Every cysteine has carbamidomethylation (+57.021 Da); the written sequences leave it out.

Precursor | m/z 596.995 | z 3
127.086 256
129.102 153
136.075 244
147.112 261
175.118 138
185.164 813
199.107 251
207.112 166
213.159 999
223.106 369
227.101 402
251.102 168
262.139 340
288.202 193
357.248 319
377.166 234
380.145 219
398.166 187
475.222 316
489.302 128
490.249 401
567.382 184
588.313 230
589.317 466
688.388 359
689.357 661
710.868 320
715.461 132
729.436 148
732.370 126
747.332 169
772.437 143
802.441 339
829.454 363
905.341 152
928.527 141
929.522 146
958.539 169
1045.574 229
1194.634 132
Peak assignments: {"y1-H2O": 129.102, "immonium Y": 136.075, "y1": 147.112, "a2": 185.164, "internal PE-CO": 199.107, "b2": 213.159, "internal PE": 227.101, "y2": 262.139, "y3": 377.166, "y4": 490.249, "y5": 589.317, "y6": 688.388, "y13²⁺": 732.370}
Proposed sequence: VLLPEYGGTK(+43.01)VVLDDK - 0.85; or something unlisted - 0.15
Modifications: carbamylation on K10; Chemical formula: C81H133N19O26; Theoretical neutral mass: 1787.9669 Da; Intensity explained: 45%; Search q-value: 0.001; Stretches of unproven order: V1-L2, P4-K10

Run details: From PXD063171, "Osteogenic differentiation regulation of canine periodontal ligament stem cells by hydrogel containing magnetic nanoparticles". Sample species: Canis lupus lupus. Recorded for this sample: material: periodontal ligament stem cells. The digesting enzyme was trypsin. Run on Q Exactive.